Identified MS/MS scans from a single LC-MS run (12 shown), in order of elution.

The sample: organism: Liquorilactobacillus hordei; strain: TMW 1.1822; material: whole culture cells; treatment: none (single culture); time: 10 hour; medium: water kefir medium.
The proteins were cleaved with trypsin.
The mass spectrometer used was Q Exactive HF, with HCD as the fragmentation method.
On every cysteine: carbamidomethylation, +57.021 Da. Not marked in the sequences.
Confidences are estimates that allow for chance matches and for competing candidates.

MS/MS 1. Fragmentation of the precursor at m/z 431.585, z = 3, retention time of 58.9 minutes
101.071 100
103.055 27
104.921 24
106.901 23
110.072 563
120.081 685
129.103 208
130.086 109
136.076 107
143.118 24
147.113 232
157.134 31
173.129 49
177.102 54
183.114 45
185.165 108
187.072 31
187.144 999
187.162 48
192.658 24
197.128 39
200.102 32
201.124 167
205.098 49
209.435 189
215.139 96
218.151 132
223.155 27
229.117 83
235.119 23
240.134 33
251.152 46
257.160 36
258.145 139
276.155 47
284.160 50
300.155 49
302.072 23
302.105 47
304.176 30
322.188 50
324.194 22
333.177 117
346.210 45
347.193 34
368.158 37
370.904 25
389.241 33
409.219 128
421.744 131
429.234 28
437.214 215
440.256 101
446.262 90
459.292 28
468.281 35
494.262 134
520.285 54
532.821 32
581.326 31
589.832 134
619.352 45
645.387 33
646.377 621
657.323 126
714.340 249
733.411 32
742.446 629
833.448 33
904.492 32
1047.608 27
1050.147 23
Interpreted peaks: immonium Q 101.071; immonium H 110.072; y1-H2O 129.103; y1-NH3 130.086; y1 147.113; a2 201.124; b2 229.117; y2-H2O 257.160; y2-NH3 258.145; PSV internal 284.160; b3 300.155; ALH internal 322.188; y3 346.210; DALH internal 437.214; y8++ 440.256; y4 459.292; PSVLA internal 468.281; y11-NH3++ 581.326; y11++ 589.832; y6 645.387; y7 742.446; b8 833.448
Top candidate: IDALHPSVLAQK via the M+1 peak 99%
From protein: Protein DltD (BSQ49_03775, A0A3S6QSX0)
Residues: 77-88

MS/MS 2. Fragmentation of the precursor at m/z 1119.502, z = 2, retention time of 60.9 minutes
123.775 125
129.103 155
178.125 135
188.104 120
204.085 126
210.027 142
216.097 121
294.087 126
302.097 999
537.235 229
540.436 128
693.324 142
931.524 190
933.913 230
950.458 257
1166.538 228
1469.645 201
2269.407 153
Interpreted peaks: a2 129.103; y5 537.235; y7 693.324; y19++ 933.913; y10 950.458; y12 1166.538; y15 1469.645
Top candidate: GVNTPDNAATMTN(deam)GTVGVSDGMK 90%
From protein: Tryptophan synthase beta chain (trpB, A0A3S6QVV3)
Residues: 267-289

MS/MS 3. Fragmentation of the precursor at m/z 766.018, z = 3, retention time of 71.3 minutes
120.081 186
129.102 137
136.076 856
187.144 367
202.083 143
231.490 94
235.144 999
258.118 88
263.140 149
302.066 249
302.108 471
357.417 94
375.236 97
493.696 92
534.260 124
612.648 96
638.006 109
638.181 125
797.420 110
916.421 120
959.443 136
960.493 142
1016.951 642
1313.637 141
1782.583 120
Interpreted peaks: immonium Y 136.076; NS internal 202.083; a2 235.144; b2 263.140; y5 534.260; y18++ 959.443; y9 960.493; y19++ 1016.951; y12 1313.637
Top candidate: VYDSDSDSITDHAELLANSSR via the M+1 peak 90%
From protein: Peptidoglycan hydrolase (BSQ49_10650, A0A3S6QR93)
Residues: 395-415

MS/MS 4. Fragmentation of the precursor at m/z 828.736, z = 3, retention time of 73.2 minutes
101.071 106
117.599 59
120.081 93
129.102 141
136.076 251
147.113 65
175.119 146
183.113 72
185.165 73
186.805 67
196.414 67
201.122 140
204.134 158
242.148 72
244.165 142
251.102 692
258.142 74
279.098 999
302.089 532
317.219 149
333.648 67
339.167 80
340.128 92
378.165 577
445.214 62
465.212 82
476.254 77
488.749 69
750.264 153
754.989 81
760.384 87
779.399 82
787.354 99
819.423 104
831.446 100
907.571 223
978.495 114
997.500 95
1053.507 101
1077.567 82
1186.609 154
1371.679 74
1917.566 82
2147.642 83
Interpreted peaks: immonium Q 101.071; y1-H2O 129.102; immonium Y 136.076; y1 147.113; TV-H2O internal 183.113; TV internal 201.122; y2 204.134; a2 251.102; b2 279.098; y3 317.219; b3 378.165; y14++ 760.384; y7 779.399; y9 978.495; y10 1077.567
Top candidate: DYVIDTEKQGQEVAQDM(ox)TVLGK via the M+1 peak 90%
From protein: Probable phosphoketolase (BSQ49_05445, A0A3Q8CC37)
Residues: 379-400

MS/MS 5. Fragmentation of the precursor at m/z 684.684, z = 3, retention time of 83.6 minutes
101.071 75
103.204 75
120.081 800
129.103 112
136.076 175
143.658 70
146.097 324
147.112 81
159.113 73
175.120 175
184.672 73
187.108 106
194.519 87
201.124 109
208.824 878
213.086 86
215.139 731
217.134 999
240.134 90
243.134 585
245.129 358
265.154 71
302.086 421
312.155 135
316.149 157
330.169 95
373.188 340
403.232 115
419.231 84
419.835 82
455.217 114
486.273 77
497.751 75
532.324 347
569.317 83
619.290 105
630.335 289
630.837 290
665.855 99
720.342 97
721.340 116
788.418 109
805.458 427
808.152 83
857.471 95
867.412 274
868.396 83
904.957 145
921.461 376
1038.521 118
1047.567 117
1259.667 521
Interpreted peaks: y1-H2O 129.103; immonium Y 136.076; y1 147.112; a2 215.139; b2 243.134; b3-H2O 312.155; ESV internal 316.149; b3 330.169; y6++ 403.232; PDLE internal 455.217; y10++ 630.335; y10++ isotope 630.837; y11++ 665.855; b6 721.340; y6 805.458; y15++ 904.957; y10 1259.667
Top candidate: LESVEYAPDLEPYIERK via the M+1 peak 90%
From protein: Mannitol-1-phosphate 5-dehydrogenase (mtlD, A0A3S6QWV4)
Residues: 196-212

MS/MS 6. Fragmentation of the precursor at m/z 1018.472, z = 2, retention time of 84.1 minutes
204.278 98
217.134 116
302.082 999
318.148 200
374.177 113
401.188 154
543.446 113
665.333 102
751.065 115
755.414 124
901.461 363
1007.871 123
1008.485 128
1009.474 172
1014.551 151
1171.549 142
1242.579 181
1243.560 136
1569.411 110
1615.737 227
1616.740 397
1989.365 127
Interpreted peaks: b3 318.148; b4-H2O 401.188; y9 1008.485; y10 1171.549; y11 1242.579; b14 1615.737; b14 isotope 1616.740
Top candidate: LGM(ox)TPFEAYQCSTINSAK via the M+2 peak 90%
From protein: Amidohydrolase (BSQ49_05870, A0A3S6QP13)
Residues: 330-347

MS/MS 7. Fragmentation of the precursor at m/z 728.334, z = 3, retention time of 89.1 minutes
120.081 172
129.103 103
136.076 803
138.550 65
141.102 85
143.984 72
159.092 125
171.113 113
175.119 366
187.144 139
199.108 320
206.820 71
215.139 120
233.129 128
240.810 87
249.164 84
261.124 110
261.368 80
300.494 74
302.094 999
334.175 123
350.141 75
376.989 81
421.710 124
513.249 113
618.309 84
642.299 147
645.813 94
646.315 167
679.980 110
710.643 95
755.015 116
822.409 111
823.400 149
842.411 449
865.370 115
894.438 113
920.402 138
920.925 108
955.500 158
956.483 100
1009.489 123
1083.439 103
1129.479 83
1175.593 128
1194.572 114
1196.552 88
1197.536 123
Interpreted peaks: immonium Y 136.076; immonium W 159.092; y1 175.119; GYI internal 334.175; y7++ 421.710; y4 513.249; y5 642.299; y17+++ 679.980; y7 842.411; y8 955.500; y10 1175.593
Top candidate: GSPTYGEWEGYILSESNHR via the M+1 peak 90%
From protein: dTDP-4-dehydrorhamnose 3,5-epimerase (BSQ49_04015, A0A3S6QT09)
Residues: 94-112

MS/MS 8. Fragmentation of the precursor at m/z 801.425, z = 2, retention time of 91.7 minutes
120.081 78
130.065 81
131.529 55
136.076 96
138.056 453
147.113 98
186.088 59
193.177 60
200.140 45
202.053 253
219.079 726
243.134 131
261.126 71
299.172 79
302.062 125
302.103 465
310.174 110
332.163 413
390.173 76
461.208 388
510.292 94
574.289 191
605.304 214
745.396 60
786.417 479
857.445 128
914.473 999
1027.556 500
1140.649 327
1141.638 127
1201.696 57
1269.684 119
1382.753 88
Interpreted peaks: immonium Y 136.076; y1 147.113; b2 219.079; LE internal 243.134; M(ox)L internal 261.126; y2 310.174; b3 332.163; b4 461.208; b5-CH4SO 510.292; b5 574.289; y6 786.417; y7 857.445; y8 914.473; y9 1027.556; y10 1140.649; y11 1269.684; y12 1382.753
Top candidate: AM(ox)LELLGAPEHLYK via the M+1 peak 99%
From protein: NH(3)-dependent NAD(+) synthetase (nadE, A0A3Q8CX52)
Residues: 195-208

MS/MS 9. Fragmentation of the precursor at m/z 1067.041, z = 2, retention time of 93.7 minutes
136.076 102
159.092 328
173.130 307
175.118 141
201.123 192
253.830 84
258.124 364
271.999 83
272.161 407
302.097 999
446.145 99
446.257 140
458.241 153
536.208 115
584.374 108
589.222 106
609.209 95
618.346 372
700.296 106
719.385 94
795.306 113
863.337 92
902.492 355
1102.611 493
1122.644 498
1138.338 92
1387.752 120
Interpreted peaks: a2 173.130; b2 201.123; y4 446.257; y6 618.346; y9 902.492; y11 1102.611; y14 1387.752
Top candidate: ISVNDTDGDISIGNLTAGELK via the M+1 peak 90%
From protein: DUF4097 domain-containing protein (BSQ49_03745, A0A3S6QN79)
Residues: 153-173

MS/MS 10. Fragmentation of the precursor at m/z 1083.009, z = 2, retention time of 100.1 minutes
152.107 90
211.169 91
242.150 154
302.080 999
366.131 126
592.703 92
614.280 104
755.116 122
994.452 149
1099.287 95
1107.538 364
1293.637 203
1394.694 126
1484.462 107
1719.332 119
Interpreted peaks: b2 242.150; SDY internal 366.131; y8 994.452; y9 1107.538; y11 1293.637; y12 1394.694
Top candidate: LQSDYYTSVIDNTDLFNR via the M+1 peak 90%
From protein: AlwI family type II restriction endonuclease (BSQ49_12155, A0A3S6QTC6)
Residues: 49-66

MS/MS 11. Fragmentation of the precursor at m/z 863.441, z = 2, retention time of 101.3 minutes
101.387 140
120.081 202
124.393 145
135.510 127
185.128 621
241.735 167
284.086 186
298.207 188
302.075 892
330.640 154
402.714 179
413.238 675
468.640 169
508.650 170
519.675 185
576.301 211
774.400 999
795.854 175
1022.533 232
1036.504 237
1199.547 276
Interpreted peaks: immonium F 120.081; b2 185.128; b3 298.207; b4 413.238; y7 774.400; y9 1036.504; y10 1199.547
Top candidate: ALIDIYFDPSSDIQK via the M+1 peak 90%
From protein: Mechanosensitive ion channel protein MscS (BSQ49_08340, A0A3S6QVF7)
Residues: 207-221

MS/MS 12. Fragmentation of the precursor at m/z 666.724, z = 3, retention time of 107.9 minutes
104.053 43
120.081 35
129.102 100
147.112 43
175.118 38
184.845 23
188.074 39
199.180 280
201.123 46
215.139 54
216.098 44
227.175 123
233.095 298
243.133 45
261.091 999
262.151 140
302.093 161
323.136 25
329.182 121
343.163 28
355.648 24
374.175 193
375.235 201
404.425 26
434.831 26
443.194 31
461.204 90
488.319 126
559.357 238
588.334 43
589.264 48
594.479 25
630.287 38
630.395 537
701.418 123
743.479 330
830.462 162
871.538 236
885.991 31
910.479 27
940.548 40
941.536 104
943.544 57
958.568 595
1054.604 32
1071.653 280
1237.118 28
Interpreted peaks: y1-H2O 129.102; y1 147.112; a2 199.180; b2 227.175; y5 588.334; y6 701.418; y7 830.462; y16++ 885.991; b9 941.536; y8 943.544; b10 1054.604
Top candidate: IIADLKEASILELNDLVK via the M+1 peak 90%